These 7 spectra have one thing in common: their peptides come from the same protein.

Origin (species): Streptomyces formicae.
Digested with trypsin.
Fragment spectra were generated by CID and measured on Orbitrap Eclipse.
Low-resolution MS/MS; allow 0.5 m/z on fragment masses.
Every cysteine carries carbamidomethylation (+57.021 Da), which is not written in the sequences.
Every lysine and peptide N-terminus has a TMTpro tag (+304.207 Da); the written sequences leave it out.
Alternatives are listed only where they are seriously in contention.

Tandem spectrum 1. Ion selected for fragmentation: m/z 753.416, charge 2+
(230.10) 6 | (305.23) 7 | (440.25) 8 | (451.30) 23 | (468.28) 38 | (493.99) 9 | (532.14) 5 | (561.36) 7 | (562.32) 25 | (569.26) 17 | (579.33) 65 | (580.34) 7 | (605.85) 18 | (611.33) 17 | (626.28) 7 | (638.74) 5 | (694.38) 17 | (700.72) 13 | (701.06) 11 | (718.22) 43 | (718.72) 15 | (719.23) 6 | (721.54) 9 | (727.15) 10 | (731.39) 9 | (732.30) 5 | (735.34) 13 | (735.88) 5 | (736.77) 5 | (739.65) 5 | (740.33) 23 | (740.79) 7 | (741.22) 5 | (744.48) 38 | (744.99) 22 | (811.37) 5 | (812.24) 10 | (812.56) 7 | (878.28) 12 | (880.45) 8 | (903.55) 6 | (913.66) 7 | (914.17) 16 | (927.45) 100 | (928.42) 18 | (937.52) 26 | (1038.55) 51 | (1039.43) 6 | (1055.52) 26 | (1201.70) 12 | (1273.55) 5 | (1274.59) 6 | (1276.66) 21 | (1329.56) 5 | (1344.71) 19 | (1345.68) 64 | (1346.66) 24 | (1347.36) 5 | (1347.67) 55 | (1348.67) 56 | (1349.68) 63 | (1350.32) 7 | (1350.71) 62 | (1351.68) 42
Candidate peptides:
* YTGWDQK, probability 99%
Peak labels:
mz,ion
440.25,a1
451.30,y1
468.28,b1
561.36,y2-H2O
562.32,y2-NH3
569.26,b2
579.33,y2
580.34,y2 iso1
626.28,b3
694.38,y3
744.48,prec-H2O 2+
812.56,b4
880.45,y4
927.45,b5
928.42,b5 iso1
937.52,y5
1038.55,y6
1039.43,y6 iso1
1055.52,b6

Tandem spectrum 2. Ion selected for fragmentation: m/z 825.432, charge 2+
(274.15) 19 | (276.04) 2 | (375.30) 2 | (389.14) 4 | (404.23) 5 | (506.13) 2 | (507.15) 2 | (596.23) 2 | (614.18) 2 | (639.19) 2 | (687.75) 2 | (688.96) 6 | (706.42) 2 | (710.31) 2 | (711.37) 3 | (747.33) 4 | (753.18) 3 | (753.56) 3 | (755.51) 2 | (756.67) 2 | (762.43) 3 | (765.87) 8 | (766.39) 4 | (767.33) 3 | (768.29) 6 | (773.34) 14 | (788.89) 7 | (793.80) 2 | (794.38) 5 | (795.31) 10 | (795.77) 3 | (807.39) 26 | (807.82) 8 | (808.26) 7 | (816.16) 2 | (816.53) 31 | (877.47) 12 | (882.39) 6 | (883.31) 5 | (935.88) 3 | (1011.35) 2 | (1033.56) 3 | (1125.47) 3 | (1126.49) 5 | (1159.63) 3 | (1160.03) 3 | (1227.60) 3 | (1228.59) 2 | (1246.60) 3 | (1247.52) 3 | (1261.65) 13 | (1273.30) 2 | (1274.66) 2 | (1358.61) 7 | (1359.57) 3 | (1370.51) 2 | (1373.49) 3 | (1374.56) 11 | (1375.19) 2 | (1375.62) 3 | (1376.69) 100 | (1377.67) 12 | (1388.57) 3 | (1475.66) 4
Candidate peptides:
* AAWEDRLDDVR, probability 99%
Peak labels:
mz,ion
274.15,y2
389.14,y3
762.43,b4
773.34,y6
816.53,prec-H2O 2+
877.47,b5
1033.56,b6
1261.65,b8
1274.66,y10
1358.61,b9-H2O
1376.69,b9
1377.67,b9 iso1
1475.66,b10

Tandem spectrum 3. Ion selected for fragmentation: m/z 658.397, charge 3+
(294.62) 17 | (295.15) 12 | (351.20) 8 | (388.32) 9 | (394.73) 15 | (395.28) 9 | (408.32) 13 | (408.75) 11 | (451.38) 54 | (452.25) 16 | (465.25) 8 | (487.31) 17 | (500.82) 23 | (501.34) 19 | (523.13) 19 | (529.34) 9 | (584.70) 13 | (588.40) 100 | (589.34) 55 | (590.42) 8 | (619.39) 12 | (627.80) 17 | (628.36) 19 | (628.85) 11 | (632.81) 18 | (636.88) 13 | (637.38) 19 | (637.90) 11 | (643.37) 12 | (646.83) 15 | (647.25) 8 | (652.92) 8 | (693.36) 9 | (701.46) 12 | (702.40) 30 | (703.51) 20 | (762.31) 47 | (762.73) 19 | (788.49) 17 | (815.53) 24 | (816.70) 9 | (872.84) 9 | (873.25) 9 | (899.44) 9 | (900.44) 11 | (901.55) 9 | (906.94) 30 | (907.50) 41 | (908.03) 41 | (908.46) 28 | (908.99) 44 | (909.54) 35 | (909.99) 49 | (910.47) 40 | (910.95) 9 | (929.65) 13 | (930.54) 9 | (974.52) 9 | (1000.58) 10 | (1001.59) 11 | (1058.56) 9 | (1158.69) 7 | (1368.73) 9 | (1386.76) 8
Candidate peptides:
* ANVLLNAGQSLHK, probability 99%
Peak labels:
mz,ion
295.15,b3 2+ or y2 2+
351.20,y3 2+
394.73,y4 2+
451.38,y1
452.25,y1 iso1
465.25,b6 2+
487.31,y6 2+
500.82,b7 2+
523.13,y7 2+
529.34,b8 2+
588.40,y2
693.36,b11 2+ or y10 2+
701.46,y3
702.40,b4
762.31,b12 2+
788.49,y4
815.53,b5
816.70,b5 iso1
929.65,b6
930.54,b6 iso1
1000.58,b7
1158.69,y8

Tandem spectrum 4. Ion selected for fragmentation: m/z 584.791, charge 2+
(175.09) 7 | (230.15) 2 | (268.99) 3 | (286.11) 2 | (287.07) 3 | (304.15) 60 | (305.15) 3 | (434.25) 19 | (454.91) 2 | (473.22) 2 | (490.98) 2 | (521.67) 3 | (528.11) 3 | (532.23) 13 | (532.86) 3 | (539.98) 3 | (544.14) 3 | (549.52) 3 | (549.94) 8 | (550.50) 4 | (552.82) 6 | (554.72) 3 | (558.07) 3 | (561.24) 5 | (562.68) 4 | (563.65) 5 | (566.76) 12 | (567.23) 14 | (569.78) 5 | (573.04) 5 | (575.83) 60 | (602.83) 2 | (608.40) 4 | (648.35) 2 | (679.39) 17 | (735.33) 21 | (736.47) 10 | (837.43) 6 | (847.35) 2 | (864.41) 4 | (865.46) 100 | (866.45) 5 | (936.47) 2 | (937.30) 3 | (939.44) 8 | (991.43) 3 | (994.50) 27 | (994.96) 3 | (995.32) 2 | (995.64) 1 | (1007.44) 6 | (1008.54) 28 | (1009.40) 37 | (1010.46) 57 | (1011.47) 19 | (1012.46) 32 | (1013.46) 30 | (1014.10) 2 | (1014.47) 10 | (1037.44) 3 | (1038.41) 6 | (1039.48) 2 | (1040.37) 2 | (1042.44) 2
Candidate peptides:
* ESSAGEER, probability 99%
Peak labels:
mz,ion
175.09,y1
286.11,y2-H2O
287.07,y2-NH3
304.15,y2
434.25,b1
473.22,y4-NH3
561.24,y5
575.83,prec-H2O 2+
608.40,b3
648.35,y6
679.39,b4
735.33,y7
837.43,a6
847.35,b6-H2O
865.46,b6
866.45,b6 iso1
994.50,b7

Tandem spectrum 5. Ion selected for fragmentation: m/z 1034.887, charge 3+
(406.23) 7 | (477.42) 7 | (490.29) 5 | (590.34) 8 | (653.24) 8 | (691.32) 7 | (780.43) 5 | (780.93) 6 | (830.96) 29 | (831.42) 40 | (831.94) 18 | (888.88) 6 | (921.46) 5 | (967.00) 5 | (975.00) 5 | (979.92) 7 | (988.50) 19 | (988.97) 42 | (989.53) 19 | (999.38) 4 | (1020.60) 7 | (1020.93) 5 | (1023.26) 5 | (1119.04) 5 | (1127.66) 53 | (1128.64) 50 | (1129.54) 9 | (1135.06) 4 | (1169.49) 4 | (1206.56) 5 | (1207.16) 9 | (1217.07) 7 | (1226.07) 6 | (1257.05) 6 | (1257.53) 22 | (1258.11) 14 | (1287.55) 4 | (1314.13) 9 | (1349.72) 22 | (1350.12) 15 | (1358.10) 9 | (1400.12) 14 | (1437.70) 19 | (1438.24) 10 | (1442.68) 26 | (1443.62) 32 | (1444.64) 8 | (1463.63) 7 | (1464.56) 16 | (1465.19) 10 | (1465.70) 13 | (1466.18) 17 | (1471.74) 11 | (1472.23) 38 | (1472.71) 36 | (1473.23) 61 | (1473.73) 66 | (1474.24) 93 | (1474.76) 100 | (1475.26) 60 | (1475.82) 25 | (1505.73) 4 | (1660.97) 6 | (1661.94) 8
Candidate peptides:
* TAITGSGFCQDTKPYTLYTLTR, probability 99%
Peak labels:
mz,ion
406.23,b1
477.42,b2
490.29,y4
590.34,b3
653.24,y5
691.32,b4
831.42,y11 2+
888.88,y12 2+
988.97,b13 2+
1127.66,y9
1206.56,y18 2+
1257.53,y19 2+
1314.13,y20 2+
1358.10,b19 2+
1442.68,b11
1464.56,b21 2+
1660.97,y11

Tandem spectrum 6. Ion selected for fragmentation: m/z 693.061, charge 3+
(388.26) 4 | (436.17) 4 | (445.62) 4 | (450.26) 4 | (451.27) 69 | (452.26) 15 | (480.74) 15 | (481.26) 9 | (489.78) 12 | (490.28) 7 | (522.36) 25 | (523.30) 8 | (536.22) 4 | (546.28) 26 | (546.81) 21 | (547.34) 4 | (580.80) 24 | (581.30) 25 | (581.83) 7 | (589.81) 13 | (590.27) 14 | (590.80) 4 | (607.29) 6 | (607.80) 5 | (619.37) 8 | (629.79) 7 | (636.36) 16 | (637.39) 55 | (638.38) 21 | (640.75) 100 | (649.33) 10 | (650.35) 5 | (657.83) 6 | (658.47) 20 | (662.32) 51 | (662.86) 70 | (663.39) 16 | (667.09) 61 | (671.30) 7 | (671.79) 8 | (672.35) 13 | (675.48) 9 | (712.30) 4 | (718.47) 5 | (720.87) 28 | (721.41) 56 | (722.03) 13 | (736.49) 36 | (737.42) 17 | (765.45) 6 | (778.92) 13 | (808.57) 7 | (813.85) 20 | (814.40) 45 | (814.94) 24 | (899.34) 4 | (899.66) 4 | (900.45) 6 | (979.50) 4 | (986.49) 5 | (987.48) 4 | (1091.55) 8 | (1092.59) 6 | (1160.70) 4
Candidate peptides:
* TVEATTALSYVDAK, probability 99%
Peak labels:
mz,ion
450.26,y5 2+
451.27,y1
452.26,y1 iso1
480.74,b7-H2O 2+
489.78,b7 2+
522.36,y2
523.30,y2 iso1
546.28,b8 2+
580.80,b9-H2O 2+
590.27,b9 2+
619.37,y3-H2O
636.36,y9 2+
637.39,y3
638.38,y3 iso1
662.32,b10-H2O 2+
718.47,y4-H2O
720.87,b11 2+
736.49,y4
737.42,y4 iso1
814.40,b13 2+
899.66,y5
986.49,y6
1091.55,b8
1092.59,b8 iso1
1160.70,b9-H2O

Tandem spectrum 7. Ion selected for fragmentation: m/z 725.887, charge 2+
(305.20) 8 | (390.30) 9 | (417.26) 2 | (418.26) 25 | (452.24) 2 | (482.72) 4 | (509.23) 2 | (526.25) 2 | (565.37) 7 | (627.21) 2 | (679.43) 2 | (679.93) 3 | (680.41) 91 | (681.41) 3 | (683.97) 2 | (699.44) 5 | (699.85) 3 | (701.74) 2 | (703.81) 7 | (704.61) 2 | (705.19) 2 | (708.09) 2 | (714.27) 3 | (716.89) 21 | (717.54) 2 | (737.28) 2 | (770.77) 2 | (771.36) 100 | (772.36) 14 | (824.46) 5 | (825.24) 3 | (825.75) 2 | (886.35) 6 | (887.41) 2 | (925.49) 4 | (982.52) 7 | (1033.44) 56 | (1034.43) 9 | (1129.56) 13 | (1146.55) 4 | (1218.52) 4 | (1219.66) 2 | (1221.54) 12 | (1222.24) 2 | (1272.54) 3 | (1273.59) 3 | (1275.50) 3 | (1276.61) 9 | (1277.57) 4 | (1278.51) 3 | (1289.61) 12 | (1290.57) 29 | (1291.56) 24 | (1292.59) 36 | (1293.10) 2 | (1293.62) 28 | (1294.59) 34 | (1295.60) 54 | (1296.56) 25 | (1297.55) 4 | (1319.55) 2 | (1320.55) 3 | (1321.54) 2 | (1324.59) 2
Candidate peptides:
* IFDGSTGFFR, probability 99%
Peak labels:
mz,ion
305.20,y2-NH3 or y5-H2O 2+
390.30,a1
418.26,b1
526.25,y4
565.37,b2
627.21,y5
680.41,b3
681.41,b3 iso1
714.27,y6
716.89,prec-H2O 2+
771.36,y7
772.36,y7 iso1
824.46,b5
886.35,y8
887.41,y8 iso1
925.49,b6
982.52,b7
1033.44,y9
1034.43,y9 iso1
1129.56,b8
1276.61,b9
1277.57,b9 iso1

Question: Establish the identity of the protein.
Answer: Alpha-1,2-mannosidase (KY5_7375, A0A291QLQ2).

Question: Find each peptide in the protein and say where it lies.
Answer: ANVLLNAGQSLHK (168-180), TAITGSGFCQDTKPYTLYTLTR (196-217), ESSAGEER (239-246), TVEATTALSYVDAK (260-273), AAWEDRLDDVR (296-306), YTGWDQK (339-345), IFDGSTGFFR (526-535).

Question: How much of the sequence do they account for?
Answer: They cover 11% of the protein, 85 of its 780 residues.